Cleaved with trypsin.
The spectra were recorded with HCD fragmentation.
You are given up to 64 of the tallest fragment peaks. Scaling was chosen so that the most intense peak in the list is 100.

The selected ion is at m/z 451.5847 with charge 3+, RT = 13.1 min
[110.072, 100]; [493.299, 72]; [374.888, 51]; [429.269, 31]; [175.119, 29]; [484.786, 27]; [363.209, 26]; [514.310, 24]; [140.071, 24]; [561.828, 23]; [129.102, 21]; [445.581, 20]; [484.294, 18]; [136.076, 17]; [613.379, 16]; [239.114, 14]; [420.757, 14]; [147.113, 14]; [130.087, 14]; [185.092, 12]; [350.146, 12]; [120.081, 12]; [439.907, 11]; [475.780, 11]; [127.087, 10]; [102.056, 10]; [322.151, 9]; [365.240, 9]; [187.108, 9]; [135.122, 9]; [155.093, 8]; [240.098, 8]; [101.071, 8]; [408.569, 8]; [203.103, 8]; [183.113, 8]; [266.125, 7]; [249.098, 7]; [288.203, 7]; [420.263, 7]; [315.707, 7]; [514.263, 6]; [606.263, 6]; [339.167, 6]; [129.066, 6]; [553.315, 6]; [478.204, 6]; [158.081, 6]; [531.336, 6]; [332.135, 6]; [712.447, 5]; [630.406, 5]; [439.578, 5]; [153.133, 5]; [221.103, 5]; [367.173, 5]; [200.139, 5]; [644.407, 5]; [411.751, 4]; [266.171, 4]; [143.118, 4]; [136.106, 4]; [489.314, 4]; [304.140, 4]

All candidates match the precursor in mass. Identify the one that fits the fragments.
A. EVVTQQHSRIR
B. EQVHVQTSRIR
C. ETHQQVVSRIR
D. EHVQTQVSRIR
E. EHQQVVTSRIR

Candidate C. The counts of b and y ions that match are 4 for A, 4 for B, 10 for C, 6 for D and 4 for E.

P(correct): 99%
Fragment ions: 101.071 Imm-Q, 102.056 a1, 110.072 Imm-H, 175.119 y1, 187.108 int VS, 203.103 a2, 221.103 int TH-H2O, 239.114 int TH, 240.098 b4-NH3^2+, 266.125 int HQ, 266.171 y4^2+, 288.203 y2, 315.707 y5^2+, 350.146 b3-H2O, 365.240 y6^2+, 367.173 int THQ, 374.888 y9^3+, 408.569 y10^3+, 420.263 y7-H2O^2+, 420.757 y7-NH3^2+, 429.269 y7^2+, 445.581 p-H2O^3+, 478.204 b4-H2O, 484.294 y8-H2O^2+, 484.786 y8-NH3^2+, 493.299 y8^2+, 514.310 y4-NH3, 531.336 y4, 553.315 y9-NH3^2+, 561.828 y9^2+, 606.263 b5-H2O, 613.379 y5-NH3, 630.406 y5, 712.447 y6-NH3